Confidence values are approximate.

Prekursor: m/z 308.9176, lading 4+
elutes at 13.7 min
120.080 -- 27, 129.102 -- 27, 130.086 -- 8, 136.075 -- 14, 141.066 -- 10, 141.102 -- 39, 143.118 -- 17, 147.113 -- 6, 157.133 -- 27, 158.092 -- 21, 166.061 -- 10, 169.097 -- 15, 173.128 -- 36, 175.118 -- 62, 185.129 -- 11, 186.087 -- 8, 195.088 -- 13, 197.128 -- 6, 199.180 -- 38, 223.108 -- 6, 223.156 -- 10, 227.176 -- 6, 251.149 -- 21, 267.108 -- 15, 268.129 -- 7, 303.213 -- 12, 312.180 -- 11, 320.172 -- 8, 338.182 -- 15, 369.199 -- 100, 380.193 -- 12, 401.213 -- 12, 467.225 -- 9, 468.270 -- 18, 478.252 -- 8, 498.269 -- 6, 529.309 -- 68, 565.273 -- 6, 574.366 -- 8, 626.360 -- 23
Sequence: SLHEINAVGHR - 0.99
Modifications: none; Monoisotopic mass: 1231.6422 Da; Mass error: -0.7 ppm; Matched intensity: 38%; Bond coverage: 6 of 10; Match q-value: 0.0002; Precursor neutral mass: 1231.641 Da; Order not shown by the fragments: S1-H3, I5-A7
Explained peaks: {"175.118": "y1 +R", "312.180": "y2 +H", "369.199": "y3 +G", "468.270": "y4 +V", "338.182": "b3 +SLH", "467.225": "b4 +E", "158.092": "y1-NH3", "320.172": "b3-H2O", "173.128": "a2", "380.193": "internal LHE"}

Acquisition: The digestion used trypsin. The spectra come from Q Exactive HF, and fragmentation was by HCD.